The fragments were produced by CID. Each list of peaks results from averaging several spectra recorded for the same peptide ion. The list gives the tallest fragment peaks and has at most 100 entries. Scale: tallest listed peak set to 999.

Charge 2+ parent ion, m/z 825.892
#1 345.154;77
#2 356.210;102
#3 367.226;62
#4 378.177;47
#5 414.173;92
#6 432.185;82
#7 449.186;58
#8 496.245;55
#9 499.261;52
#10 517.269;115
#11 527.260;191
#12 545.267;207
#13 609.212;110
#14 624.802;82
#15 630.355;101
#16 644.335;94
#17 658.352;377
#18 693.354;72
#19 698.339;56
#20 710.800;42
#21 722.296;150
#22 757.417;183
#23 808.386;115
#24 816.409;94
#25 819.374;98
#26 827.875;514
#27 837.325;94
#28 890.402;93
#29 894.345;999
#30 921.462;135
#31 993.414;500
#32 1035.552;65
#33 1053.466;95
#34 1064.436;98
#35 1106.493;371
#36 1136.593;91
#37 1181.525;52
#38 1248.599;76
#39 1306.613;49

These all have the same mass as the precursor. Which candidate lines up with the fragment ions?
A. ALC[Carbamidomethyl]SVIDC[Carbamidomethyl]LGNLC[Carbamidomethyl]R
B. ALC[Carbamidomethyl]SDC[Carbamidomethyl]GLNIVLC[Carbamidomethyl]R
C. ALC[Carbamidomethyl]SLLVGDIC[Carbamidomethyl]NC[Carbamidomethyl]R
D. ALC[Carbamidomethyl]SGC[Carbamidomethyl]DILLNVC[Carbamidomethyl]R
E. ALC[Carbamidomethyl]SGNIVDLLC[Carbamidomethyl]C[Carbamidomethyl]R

Selected: C, ALC[Carbamidomethyl]SLLVGDIC[Carbamidomethyl]NC[Carbamidomethyl]R.

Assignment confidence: 99%
Annotation: b3 345.154; b4-H2O 414.173; b4 432.185; y3 449.186; a5 517.269; b5-H2O 527.260; b5 545.267; y4 609.212; a6 630.355; b6 658.352; y5 722.296; b7 757.417; y6 837.325; y7 894.345; y8 993.414; y9 1106.493; y11 1306.613